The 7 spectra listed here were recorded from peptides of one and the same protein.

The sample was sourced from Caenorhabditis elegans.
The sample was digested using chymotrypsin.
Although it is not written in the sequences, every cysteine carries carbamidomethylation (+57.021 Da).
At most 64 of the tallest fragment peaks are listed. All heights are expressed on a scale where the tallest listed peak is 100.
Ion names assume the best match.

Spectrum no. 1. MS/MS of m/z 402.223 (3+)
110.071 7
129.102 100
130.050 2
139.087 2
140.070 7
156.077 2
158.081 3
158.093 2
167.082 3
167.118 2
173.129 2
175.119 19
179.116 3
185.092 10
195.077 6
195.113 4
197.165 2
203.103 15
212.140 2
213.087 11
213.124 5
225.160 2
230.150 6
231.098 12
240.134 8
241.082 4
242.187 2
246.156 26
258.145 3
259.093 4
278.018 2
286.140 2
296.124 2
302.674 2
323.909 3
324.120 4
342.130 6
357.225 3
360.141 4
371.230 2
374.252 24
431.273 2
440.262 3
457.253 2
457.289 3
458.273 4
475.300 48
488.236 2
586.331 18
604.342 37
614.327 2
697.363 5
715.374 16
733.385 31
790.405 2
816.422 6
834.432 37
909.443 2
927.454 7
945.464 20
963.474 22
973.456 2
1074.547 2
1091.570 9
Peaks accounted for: 175.119 y1 +R, 246.156 y2 +A, 374.252 y3 +K, 475.300 y4 +T, 604.342 y5 +E, 302.674 y5^2+, 733.385 y6 +E, 834.432 y7 +T, 963.474 y8 +E, 1091.570 y9 +K, 242.187 b2 +LK, 371.230 b3 +E, 158.093 y1-NH3, 357.225 y3-NH3, 179.116 y3-NH3^2+, 457.289 y4-H2O, 458.273 y4-NH3, 586.331 y5-H2O, 715.374 y6-H2O, 816.422 y7-H2O, 945.464 y8-H2O, 1074.547 y9-NH3, 225.160 b2-NH3, 203.103 internal ET-CO, 212.140 internal TK-H2O, 213.087 internal ET-H2O, 230.150 internal TK, 231.098 internal ET, 240.134 internal KE-H2O, 241.082 internal EE-H2O, 258.145 internal KE, 259.093 internal EE, 342.130 internal ETE-H2O, 360.141 internal ETE, 488.236 internal KETE
Putative peptide: LKETEETKAR
Conf.: very strong, 99%
Next best: none in contention

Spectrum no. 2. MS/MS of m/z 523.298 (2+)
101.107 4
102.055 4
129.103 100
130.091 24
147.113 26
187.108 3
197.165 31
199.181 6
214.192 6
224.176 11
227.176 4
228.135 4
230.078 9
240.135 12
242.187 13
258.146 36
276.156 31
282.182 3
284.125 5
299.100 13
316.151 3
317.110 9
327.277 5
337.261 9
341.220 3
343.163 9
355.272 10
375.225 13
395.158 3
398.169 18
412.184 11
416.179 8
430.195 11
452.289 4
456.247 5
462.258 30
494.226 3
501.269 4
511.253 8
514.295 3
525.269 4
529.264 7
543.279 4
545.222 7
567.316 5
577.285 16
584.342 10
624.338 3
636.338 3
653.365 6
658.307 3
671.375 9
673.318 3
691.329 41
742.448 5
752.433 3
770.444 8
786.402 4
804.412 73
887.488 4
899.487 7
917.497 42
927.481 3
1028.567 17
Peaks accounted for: 147.113 y1 +K, 276.156 y2 +E, 375.225 y3 +V, 462.258 y4 +S, 577.285 y5 +D, 691.329 y6 +N, 804.412 y7 +I, 917.497 y8 +L, 242.187 b2 +KL, 355.272 b3 +I, 584.342 b5 +ND, 671.375 b6 +S, 770.444 b7 +V, 899.487 b8 +E, 129.103 y1-H2O, 258.146 y2-H2O, 673.318 y6-H2O, 786.402 y7-H2O, 224.176 b2-H2O, 337.261 b3-H2O, 452.289 b4-NH3, 567.316 b5-NH3, 653.365 b6-H2O, 752.433 b7-H2O, 101.107 a1, 214.192 a2, 327.277 a3, 742.448 a7, 514.295 precursor-H2O^2+, 187.108 internal SV, 199.181 internal LI-CO, 227.176 internal LI, 228.135 internal IN, 230.078 internal ND, 299.100 internal NDS-H2O, 316.151 internal SVE, 317.110 internal NDS, 341.220 internal LIN, 343.163 internal IND, 416.179 internal NDSV, 430.195 internal INDS, 456.247 internal LIND, 102.055 imm. E
Putative peptide: KLINDSVEK
Conf.: very strong, 99%
Next best: none in contention

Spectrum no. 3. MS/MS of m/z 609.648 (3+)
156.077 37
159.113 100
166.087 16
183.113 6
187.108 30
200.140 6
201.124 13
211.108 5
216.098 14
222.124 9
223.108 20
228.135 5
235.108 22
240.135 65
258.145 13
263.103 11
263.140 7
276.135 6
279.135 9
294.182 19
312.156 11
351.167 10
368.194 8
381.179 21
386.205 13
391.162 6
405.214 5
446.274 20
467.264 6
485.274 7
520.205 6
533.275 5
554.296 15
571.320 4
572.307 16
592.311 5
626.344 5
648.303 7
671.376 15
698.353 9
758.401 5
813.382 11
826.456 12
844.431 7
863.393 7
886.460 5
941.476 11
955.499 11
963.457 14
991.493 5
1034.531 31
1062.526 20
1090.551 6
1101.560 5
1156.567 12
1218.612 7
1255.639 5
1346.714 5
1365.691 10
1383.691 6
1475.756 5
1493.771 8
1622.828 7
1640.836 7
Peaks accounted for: 166.087 y1 +F, 294.182 y2 +K, 698.353 y5 +FQE, 813.382 y6 +D, 941.476 y7 +K, 1156.567 y9 +SQ, 1255.639 y10 +V, 1383.691 y11 +Q, 1640.836 y13 +EK, 187.108 b2 +SV, 572.307 b5 +EKQ, 671.376 b6 +V, 758.401 b7 +S, 886.460 b8 +Q, 405.214 y3-H2O, 533.275 y4-H2O, 1365.691 y11-H2O, 1493.771 y12-H2O, 1622.828 y13-H2O, 554.296 b5-H2O, 159.113 a2, 368.194 internal EKQ-H2O, 386.205 internal EKQ, 391.162 internal DFQ, 485.274 internal VEKQ, 520.205 internal DFQE
Putative peptide: SVEKQVSQKDFQEKF
Conf.: very strong, 99%
Next best: none in contention

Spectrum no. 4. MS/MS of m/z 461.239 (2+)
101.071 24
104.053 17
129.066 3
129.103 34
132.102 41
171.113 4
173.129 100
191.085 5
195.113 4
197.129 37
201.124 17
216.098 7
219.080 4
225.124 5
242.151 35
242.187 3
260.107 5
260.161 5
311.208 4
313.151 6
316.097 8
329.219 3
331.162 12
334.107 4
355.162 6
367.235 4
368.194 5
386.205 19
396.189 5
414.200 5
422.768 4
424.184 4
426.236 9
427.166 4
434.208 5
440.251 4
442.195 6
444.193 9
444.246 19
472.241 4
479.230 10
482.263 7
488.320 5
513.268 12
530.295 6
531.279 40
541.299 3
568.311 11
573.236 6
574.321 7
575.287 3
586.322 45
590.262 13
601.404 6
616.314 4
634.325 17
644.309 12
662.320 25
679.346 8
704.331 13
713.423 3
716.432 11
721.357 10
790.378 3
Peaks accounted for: 132.102 y1 +L, 260.161 y2 +Q, 721.357 y6, 201.124 b2 +SL, 329.219 b3 +K, 444.246 b4 +D, 531.279 b5 +S, 662.320 b6 +M, 790.378 b7 +Q, 242.151 y2-H2O, 704.331 y6-NH3, 311.208 b3-H2O, 426.236 b4-H2O, 513.268 b5-H2O, 644.309 b6-H2O, 173.129 a2, 634.325 a6, 191.085 internal SM-CO, 219.080 internal SM, 242.187 internal LK, 260.107 internal MQ, 313.151 internal KDS-H2O, 316.097 internal DSM-H2O, 331.162 internal KDS, 334.107 internal DSM, 101.071 imm. Q, 104.053 imm. M
Putative peptide: SLKDSMQL
Conf.: very strong, 99%
Next best: none in contention

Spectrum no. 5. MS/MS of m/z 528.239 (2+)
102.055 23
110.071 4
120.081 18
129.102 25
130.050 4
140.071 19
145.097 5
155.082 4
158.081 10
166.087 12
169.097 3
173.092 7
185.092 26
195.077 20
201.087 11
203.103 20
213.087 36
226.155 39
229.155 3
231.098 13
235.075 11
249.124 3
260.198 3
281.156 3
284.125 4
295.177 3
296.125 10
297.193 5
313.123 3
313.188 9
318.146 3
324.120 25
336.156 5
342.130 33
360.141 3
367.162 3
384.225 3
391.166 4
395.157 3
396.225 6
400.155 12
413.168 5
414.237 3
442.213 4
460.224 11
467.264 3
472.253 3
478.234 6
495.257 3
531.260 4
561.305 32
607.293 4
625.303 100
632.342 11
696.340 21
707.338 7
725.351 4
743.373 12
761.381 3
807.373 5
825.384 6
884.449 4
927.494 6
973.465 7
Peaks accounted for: 166.087 y1 +F, 313.123 y2 +M(+15.99), 400.155 y3 +S, 625.303 y5 +PK, 696.340 y6 +A, 825.384 y7 +E, 231.098 b2 +ET, 360.141 b3 +E, 249.124 y2-CH4SO, 336.156 y3-CH4SO, 561.305 y5-CH4SO, 607.293 y5-H2O, 632.342 y6-CH4SO, 761.381 y7-CH4SO, 807.373 y7-H2O, 213.087 b2-H2O, 342.130 b3-H2O, 413.168 b4-H2O, 725.351 b7-H2O, 102.055 a1, 203.103 a2, 169.097 internal AP, 173.092 internal EA-CO, 201.087 internal EA, 226.155 internal PK, 235.075 internal SM(+15.99), 295.177 internal PKS-H2O, 297.193 internal APK, 313.188 internal PKS, 384.225 internal APKS, 460.224 internal PKSM(+15.99), 120.081 imm. F
Putative peptide: ETEAPKSM(+15.99)F
Conf.: very strong, 99%
Next best: none in contention

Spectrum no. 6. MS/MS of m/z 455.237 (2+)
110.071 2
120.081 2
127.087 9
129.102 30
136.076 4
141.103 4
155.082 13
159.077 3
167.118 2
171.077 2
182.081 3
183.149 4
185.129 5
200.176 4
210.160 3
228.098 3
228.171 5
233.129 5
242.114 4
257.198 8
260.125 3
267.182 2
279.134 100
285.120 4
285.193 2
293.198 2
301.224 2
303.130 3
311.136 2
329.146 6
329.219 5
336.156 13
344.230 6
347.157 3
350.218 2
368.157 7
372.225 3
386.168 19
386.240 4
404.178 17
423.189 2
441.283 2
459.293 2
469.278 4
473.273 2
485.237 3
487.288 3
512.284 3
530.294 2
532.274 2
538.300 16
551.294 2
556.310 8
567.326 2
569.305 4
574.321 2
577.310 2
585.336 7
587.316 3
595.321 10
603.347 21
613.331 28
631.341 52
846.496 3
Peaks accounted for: 182.081 y1 +Y, 279.134 y2 +P, 336.156 y3 +G, 423.189 y4 +S, 228.171 b2 +KV, 329.219 b3 +T, 386.240 b4 +G, 487.288 b5 +T, 574.321 b6 +S, 631.341 b7 +G, 210.160 b2-H2O, 469.278 b5-H2O, 556.310 b6-H2O, 613.331 b7-H2O, 200.176 a2, 301.224 a3, 459.293 a5, 603.347 a7, 127.087 internal GP-CO, 155.082 internal GP, 159.077 internal TG, 242.114 internal SGP, 260.125 internal TGT, 303.130 internal GTSG, 347.157 internal TGTS, 136.076 imm. Y
Putative peptide: KVTGTSGPY
Conf.: very strong, 99%
Next best: none in contention

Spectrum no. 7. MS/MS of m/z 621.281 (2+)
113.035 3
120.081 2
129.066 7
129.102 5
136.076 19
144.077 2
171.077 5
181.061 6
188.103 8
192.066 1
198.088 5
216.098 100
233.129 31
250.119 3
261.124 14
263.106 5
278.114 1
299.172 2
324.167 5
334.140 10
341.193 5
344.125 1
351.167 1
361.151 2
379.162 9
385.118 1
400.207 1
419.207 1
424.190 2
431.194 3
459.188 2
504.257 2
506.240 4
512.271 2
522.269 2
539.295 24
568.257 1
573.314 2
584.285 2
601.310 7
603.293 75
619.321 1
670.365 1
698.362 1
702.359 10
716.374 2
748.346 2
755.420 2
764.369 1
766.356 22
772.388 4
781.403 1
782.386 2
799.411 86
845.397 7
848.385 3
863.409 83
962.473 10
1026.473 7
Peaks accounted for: 263.106 y2 +PM(+15.99), 419.207 y3 +R, 506.240 y4 +S, 603.293 y5 +P, 766.356 y6 +Y, 863.409 y7 +P, 1026.473 y8 +Y, 216.098 b2 +TN, 379.162 b3 +Y, 539.295 y5-CH4SO, 702.359 y6-CH4SO, 748.346 y6-H2O, 799.411 y7-CH4SO, 845.397 y7-H2O, 962.473 y8-CH4SO, 198.088 b2-H2O, 361.151 b3-H2O, 459.188 b4-NH3, 188.103 a2, 351.167 a3, 233.129 internal YP-CO, 250.119 internal NY-CO, 261.124 internal YP, 278.114 internal NY, 341.193 internal PSR, 424.190 internal YPY, 504.257 internal YPSR, 601.310 internal PYPSR, 698.362 internal PYPSRP, 136.076 imm. Y
Putative peptide: TNYPYPSRPM(+15.99)
Conf.: strong, 90%
Next best: none in contention

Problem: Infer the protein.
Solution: ATP synthase F(0) complex subunit B1, mitochondrial (asb-1, Q20053).

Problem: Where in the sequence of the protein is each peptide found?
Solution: ETEAPKSMF (54-62), TNYPYPSRPM (91-100), KVTGTSGPY (120-128), SLKDSMQL (221-228), LKETEETKAR (252-261), KLINDSVEK (269-277), SVEKQVSQKDFQEKF (274-288).

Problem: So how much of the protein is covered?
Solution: 66 of the 301 residues, or 22%.